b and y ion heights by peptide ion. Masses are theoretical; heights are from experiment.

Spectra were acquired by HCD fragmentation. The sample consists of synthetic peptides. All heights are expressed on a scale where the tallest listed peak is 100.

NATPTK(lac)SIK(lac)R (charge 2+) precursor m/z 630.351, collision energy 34
175.119   28% (y1)
186.087   19% (b2)
287.135   10% (b3)
375.235   4% (y2)
438.761   2% (y6(2+))
487.287   25% (y7(2+))
488.319   3% (y3)
537.811   5% (y8(2+))
575.351   16% (y4)
775.467   11% (y5)
876.515   9% (y6)
973.568   100% (y7)
1074.615   13% (y8)

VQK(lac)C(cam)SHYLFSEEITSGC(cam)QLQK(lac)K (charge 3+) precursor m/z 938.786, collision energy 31
147.113   95% (y1)
228.134   56% (b2)
347.229   100% (y2)
428.250   18% (b3)
475.287   63% (y3)
588.281   17% (b4)
588.372   64% (y4)
661.814   17% (b10(2+))
675.313   24% (b5)
716.430   31% (y5)
933.482   21% (y7)
941.438   2% (b15(2+))
969.949   17% (b16(2+))
975.435   19% (b7)
1121.562   7% (y9)
1234.565   4% (b20(2+))
1322.620   11% (b10)
1334.623   8% (b21(2+))
1794.837   2% (b14)
1839.916   6% (y15)

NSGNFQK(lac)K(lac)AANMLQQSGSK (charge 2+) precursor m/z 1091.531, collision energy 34
147.113   12% (y1)
202.082   20% (b2)
234.145   13% (y2)
259.104   15% (b3)
291.166   14% (y3)
373.147   12% (b4)
378.198   43% (y4)
506.257   20% (y5)
520.215   20% (b5)
634.315   12% (y6)
747.400   25% (y7)
878.440   14% (y8)
992.483   30% (y9)
1063.520   52% (y10)
1134.557   100% (y11)
1334.673   43% (y12)
1534.789   36% (y13)

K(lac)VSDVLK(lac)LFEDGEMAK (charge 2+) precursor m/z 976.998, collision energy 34
147.113   100% (y1)
218.150   12% (y2)
300.192   58% (b2)
349.190   29% (y3)
387.224   23% (b3)
502.251   49% (b4)
535.254   70% (y5)
650.281   23% (y6)
779.324   35% (y7)
926.392   62% (y8)
1039.476   44% (y9)
1239.593   45% (y10)
1352.677   47% (y11)
1653.804   37% (y14)

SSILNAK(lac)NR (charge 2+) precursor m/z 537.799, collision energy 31
175.071   16% (b2)
175.119   14% (y1)
280.661   1% (y4(2+))
288.155   26% (b3)
289.162   14% (y2)
337.683   1% (y5(2+))
394.225   4% (y6(2+))
401.239   8% (b4)
450.767   2% (y7(2+))
489.278   21% (y3)
515.282   1% (b5)
560.315   33% (y4)
586.320   2% (b6)
674.358   100% (y5)
787.442   89% (y6)
900.479   1% (b8)
900.526   9% (y7)